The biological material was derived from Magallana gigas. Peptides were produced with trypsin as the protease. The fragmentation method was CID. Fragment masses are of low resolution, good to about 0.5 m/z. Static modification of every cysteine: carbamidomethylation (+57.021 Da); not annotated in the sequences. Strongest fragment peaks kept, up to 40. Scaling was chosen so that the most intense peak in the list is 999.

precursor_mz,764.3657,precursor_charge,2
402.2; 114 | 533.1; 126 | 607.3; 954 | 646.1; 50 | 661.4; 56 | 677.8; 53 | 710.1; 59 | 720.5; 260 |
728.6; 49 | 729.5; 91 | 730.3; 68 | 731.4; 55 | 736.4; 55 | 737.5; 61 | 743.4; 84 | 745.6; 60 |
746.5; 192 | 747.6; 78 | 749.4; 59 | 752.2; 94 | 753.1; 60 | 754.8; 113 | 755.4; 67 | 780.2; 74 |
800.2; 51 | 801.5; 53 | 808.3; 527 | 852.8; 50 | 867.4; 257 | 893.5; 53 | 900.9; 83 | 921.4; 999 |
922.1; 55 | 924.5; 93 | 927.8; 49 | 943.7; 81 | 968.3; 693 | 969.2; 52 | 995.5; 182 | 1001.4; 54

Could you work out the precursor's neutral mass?
Applying (m/z − 1.00728) × 2 yields 1526.717 Da.

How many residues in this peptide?
It has 12 residues.

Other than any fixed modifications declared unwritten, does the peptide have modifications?
Yes, the peptide bears acetylation on the N-terminus.

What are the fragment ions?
[(607.3, "y5"), (720.5, "y6"), (867.4, "y7"), (995.5, "y8"), (677.8, "y11²⁺"), (402.2, "b3"), (533.1, "b4"), (661.4, "b5"), (808.3, "b6"), (921.4, "b7"), (1001.4, "b8-NH3"), (893.5, "a7"), (755.4, "prec-H2O²⁺")]

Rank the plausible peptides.
[Acetyl]-MDLMQFLPESFK [confident]

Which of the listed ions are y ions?
y5, y6, y7, y8 and y11.

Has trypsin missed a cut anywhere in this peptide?
The peptide contains none.

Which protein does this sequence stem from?
Signal peptidase complex subunit 1 (A0A8W8K4P9), residues 1 to 12.

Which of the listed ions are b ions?
b3, b4, b5, b6 and b7.